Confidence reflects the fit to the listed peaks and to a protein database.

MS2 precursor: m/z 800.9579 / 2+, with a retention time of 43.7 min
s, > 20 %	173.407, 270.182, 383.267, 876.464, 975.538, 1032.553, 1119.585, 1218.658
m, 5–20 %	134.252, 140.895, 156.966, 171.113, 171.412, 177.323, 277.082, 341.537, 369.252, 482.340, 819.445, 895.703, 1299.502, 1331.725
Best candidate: VAVLVSGVGSIMEAIR
Confidence in the match: very strong
Next best: nothing close
Bond coverage: 8 of 15
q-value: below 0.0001
Source protein: Phosphoribosylglycinamide formyltransferase (purN, A0A0D8FTW5)
Protein positions: 3-18
Residues the ladder does not order: V1-A2, S10-R16
Fragment matches: 1119.585 -> y11+ | 876.464 -> y8+ | 1218.658 -> y12+ | 1032.553 -> y10+ | 383.267 -> b4+ | 270.182 -> b3+ | 975.538 -> y9+ | 1331.725 -> y13+ | 819.445 -> y7+ | 482.340 -> b5+ | 171.113 -> b2+

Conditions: Species sampled: Ferrimicrobium acidiphilum DSM 19497. The sample: strain: DSM 19497; material: cells. The peptides come from proteins digested with trypsin. Acquisition: HCD on Orbitrap Fusion.